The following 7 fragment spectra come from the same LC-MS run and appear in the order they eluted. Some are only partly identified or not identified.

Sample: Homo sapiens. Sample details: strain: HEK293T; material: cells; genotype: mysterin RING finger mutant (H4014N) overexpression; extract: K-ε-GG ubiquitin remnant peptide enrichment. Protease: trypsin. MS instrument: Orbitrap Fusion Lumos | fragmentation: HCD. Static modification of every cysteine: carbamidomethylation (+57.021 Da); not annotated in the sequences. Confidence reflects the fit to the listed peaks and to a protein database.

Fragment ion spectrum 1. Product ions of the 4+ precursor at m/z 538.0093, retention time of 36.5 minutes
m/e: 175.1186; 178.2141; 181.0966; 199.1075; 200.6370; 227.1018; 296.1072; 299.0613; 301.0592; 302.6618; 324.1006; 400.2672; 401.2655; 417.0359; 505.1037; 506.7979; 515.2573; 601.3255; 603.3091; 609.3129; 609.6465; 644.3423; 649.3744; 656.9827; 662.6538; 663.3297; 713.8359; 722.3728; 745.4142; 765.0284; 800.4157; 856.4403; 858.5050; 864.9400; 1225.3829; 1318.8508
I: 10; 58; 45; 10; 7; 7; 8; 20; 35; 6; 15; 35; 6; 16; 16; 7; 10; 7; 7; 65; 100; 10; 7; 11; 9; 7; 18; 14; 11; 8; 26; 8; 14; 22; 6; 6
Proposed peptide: YCPEGVHK[GG]EYKEDPKR 65% / YCPEGVHKEYK[GG]EDPKR 35%
Protein's organism: Homo sapiens
Ions assigned (first sequence): y_1 at 175.1186, y_3 at 400.2672, y_3++ at 200.6370, y_5 at 644.3423, y_10++ at 722.3728, y_12++ at 800.4157, y_13++ at 864.9400, y_14+++ at 609.3129, y_15+++ at 662.6538, b_2 at 324.1006, a_2 at 296.1072, y_14+++ iso1 at 609.6465

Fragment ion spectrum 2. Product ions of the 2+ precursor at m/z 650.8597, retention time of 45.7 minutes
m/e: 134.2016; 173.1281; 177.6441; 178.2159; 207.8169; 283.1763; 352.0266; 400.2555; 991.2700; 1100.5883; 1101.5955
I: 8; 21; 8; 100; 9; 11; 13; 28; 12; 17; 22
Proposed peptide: TVTLK[GG]EDPGKV 60% / something else 40%
Ions assigned: y_4 at 400.2555, y_9 at 1100.5883, a_2 at 173.1281, internal-PGK at 283.1763, y_9 iso1 at 1101.5955

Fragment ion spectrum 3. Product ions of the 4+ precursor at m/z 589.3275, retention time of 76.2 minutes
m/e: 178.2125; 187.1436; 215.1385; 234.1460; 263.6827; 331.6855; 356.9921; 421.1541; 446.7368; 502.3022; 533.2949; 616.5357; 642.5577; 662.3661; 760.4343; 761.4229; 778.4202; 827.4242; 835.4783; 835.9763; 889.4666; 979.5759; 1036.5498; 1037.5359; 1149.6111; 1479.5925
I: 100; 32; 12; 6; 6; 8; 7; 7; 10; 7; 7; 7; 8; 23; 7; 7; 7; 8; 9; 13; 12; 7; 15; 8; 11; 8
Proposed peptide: TLVAHYPPVQVLFEK[GG]GNLSK 90%
Modified residues: a diglycine remnant of ubiquitin on K15
Calculated monoisotopic mass: 2353.2794 Da
Bonds covered: 7 of 19
Protein's organism: Homo sapiens
Ions assigned: y_2 at 234.1460, y_6 at 760.4343, y_7 at 889.4666, y_8 at 1036.5498, y_9 at 1149.6111, y_14++ at 835.4783, b_2 at 215.1385, y_13-NH3++ at 778.4202, a_2 at 187.1436, y_14++ iso1 at 835.9763

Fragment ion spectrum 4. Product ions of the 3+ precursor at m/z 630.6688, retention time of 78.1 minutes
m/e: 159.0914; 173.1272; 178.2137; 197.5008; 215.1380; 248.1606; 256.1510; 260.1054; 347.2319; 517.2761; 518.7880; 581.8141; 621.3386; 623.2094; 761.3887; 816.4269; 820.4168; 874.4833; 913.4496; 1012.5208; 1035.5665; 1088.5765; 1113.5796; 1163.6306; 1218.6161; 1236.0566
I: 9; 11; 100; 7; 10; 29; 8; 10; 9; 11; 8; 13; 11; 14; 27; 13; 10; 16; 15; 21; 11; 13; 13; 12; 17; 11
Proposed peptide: VCVSLLGTWIGK[GG]GTER 90%
Modified residues: a diglycine remnant of ubiquitin on K12
Calculated monoisotopic mass: 1888.9829 Da
Bonds covered: 4 of 15
Protein's organism: Homo sapiens
Ions assigned: y_6 at 761.3887, y_7 at 874.4833, y_10 at 1218.6161, b_2 at 260.1054, imm W at 159.0914

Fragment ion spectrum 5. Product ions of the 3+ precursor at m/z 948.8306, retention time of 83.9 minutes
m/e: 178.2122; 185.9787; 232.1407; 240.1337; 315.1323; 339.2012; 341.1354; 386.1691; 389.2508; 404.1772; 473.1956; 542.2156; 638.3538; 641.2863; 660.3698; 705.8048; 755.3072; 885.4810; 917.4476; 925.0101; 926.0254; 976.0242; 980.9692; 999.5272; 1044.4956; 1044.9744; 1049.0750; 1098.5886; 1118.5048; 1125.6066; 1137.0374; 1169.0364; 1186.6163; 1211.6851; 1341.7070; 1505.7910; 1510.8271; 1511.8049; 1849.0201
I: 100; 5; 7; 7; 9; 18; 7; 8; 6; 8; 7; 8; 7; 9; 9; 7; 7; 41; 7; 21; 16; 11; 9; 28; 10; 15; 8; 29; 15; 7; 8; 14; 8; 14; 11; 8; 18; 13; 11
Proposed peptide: SSGTASSVAFTPLQGLEIVNPQAAEK[GG]K 90%
Modified residues: a diglycine remnant of ubiquitin on K26
Calculated monoisotopic mass: 2843.4665 Da
Bonds covered: 10 of 26
Protein's organism: Homo sapiens
Ions assigned: y_2 at 389.2508, y_5 at 660.3698, y_7 at 885.4810, y_8 at 999.5272, y_9 at 1098.5886, y_10 at 1211.6851, y_13 at 1510.8271, y_16 at 1849.0201, y_16++ at 925.0101, y_18++ at 1049.0750, b_5 at 404.1772, y_20-NH3++ at 1125.6066, b_4-H2O at 315.1323, b_5-H2O at 386.1691, b_6-H2O at 473.1956, internal-PLQ at 339.2012, internal-PLQGLE at 638.3538

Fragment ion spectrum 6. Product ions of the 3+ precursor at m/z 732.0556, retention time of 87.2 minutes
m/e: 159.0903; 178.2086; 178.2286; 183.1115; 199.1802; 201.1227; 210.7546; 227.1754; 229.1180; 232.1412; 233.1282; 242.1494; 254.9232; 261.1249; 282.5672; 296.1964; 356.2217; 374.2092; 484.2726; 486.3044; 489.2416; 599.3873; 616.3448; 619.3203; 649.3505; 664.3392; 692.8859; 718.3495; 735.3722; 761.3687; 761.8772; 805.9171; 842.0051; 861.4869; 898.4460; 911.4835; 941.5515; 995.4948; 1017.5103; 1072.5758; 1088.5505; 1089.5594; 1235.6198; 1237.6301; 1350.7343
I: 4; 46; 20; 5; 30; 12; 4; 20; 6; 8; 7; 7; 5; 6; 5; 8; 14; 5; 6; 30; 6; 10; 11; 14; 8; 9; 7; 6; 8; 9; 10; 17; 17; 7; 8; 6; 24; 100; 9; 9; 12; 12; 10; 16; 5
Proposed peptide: LLEIDPYLK[GG]PYAVDFQR 99%
Modified residues: a diglycine remnant of ubiquitin on K9
Calculated monoisotopic mass: 2193.1470 Da
Bonds covered: 9 of 16
Protein's organism: Homo sapiens
Ions assigned: y_5 at 664.3392, y_6 at 735.3722, y_7 at 898.4460, y_8 at 995.4948, y_9 at 1237.6301, y_9++ at 619.3203, y_10 at 1350.7343, y_12++ at 805.9171, b_2 at 227.1754, b_3 at 356.2217, y_6-NH3 at 718.3495, y_8-H2O++ at 489.2416, a_2 at 199.1802, internal-ID-CO at 201.1227, internal-ID at 229.1180, internal-PY-CO at 233.1282, internal-PY at 261.1249, internal-PYL at 374.2092, internal-PYLK[GG] at 616.3448

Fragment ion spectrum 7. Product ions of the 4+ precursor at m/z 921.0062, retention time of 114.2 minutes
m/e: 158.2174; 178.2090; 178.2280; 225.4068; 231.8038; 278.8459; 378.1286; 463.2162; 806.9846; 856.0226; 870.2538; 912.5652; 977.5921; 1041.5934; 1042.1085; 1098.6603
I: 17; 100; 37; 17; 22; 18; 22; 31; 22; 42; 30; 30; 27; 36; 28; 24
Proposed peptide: FDDIAGQDLAK[GG]QALQEIVILPSLRPELFTGLR 60% / something else 40%
Ions assigned: y_15++ at 856.0226, y_16++ at 912.5652, b_3 at 378.1286